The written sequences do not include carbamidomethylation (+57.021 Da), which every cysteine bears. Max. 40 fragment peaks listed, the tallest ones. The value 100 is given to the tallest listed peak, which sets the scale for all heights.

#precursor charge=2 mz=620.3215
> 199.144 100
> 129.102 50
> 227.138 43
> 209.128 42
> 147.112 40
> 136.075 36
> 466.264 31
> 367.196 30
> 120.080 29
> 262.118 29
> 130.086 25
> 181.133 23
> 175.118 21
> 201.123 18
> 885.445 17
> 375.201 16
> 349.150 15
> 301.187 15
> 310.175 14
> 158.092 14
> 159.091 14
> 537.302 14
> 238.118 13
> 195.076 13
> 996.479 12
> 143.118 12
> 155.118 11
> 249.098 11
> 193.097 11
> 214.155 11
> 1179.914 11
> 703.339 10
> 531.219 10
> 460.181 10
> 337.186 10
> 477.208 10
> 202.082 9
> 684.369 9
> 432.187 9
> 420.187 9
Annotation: 147.11 [y1], 310.18 [y2], 367.20 [y3], 466.26 [y4], 537.30 [y5], 684.37 [y6], 885.45 [y8], 227.14 [b2], 703.34 [b6], 129.10 [y1-H2O], 130.09 [y1-NH3], 996.48 [y9-NH3], 209.13 [b2-H2O], 337.19 [b3-H2O], 199.14 [a2], 202.08 [int SN], 262.12 [int NF], 349.15 [int SNF], 375.20 [int FAVG], 420.19 [int SNFA], 477.21 [int QSNF], 120.08 [F immonium], 136.08 [Y immonium]
Suggested sequence: (+26)-VTQSNFAVGYK [0.90]
PTMs: an acetaldehyde adduct on the N-terminus; Theoretical neutral mass: 1238.6295 Da; Mass error: -0.9 ppm; Intensity explained: 73%; Bonds covered: 8 of 10; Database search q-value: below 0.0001; From protein: Non-selective voltage-gated ion channel VDAC1 (VDAC1, P21796); Precursor neutral mass: 1238.628 Da; Stretches of unproven order: V1-T2, S4-N5

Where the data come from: This one is from Homo sapiens. The sample: strain: OCI-AML5; material: cells. The peptides come from proteins digested with trypsin. Spectra were recorded on Q Exactive HF using HCD fragmentation.